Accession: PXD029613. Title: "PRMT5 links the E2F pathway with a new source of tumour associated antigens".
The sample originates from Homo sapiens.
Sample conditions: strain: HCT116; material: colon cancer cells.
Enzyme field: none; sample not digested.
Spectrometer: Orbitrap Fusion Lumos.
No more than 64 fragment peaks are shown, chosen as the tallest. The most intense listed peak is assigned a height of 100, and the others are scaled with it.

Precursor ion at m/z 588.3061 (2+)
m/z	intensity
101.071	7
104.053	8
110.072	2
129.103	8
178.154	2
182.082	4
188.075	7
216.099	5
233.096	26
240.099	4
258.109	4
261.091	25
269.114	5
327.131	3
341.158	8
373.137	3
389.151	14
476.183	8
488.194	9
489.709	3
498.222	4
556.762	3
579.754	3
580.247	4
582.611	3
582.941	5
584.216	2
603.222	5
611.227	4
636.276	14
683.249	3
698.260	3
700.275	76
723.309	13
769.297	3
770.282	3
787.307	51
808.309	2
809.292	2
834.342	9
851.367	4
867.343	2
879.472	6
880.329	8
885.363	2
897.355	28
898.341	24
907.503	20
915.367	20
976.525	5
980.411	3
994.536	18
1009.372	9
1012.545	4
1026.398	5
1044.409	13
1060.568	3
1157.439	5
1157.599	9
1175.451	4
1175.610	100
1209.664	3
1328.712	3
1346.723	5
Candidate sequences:
#1 KRKTYTESY (confidence 80%)
#2 something else (confidence 20%)
Measured neutral mass: 1174.598 Da
Annotation:
- 1175.610: parent
- 907.503: b7
- 994.536: b8
- 976.525: b8-H2O
- 269.114: y2
- 182.082: y1
Apparently also in the isolation window: MEQSPDM(+15.99)HNA (2+, m/z 588.23): b2 261.091, y3 341.158, b3 389.151, b4 476.183, y4 488.194, y5 603.222, y6 700.275, y7 787.307, y8 915.367, y9 1044.409